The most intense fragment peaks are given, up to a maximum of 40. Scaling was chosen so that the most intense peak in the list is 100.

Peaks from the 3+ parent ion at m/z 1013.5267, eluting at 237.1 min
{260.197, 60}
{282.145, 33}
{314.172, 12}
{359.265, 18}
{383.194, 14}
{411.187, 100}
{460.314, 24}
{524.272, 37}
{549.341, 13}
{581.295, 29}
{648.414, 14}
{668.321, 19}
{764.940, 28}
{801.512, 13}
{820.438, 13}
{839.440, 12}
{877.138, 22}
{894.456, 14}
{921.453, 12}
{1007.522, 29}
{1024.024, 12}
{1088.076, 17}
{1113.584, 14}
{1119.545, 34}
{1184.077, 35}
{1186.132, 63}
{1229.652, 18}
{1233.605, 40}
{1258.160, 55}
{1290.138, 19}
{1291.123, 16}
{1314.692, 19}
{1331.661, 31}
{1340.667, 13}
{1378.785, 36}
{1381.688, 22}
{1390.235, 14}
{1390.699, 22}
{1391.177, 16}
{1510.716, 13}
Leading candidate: (-17.03)-QVAELGSPVKMEEEIRQQSDEVLTVIK, confident
PTMs: cyclisation to pyroglutamate on the N-terminus
Elemental formula: C131H220N34O46S
Calculated monoisotopic mass: 3037.5642 Da
Intensity explained: 79%
Bond coverage: 15 of 26
Source protein: Spondin-1 (SPON1, Q9HCB6)
Position in protein: 258-284
Taxon: Homo sapiens
Annotation: 260.20 [y2] | 359.27 [y3] | 460.31 [y4] | 801.51 [y7] | 764.94 [y13^2+] | 1024.02 [y17^2+] | 1088.08 [y18^2+] | 1186.13 [y20^2+] | 1229.65 [y21^2+] | 1258.16 [y22^2+] | 1314.69 [y23^2+] | 282.15 [b3] | 411.19 [b4] | 524.27 [b5] | 581.30 [b6] | 668.32 [b7] | 1381.69 [b13] | 1510.72 [b14] | 1119.55 [b20^2+] | 1184.08 [b21^2+] | 1233.61 [b22^2+] | 1290.14 [b23^2+] | 1340.67 [b24^2+] | 1331.66 [b24-18^2+] | 383.19 [a4] | 1007.52 [precursor-18^3+] | 314.17 [AEL internal]

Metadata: The analysed material came from Homo sapiens. Experimental condition: material: high-grade serous ovarian tumour tissue; clinical group: high-grade serous ovarian cancer. For digestion, trypsin was used. The method of fragmentation was HCD.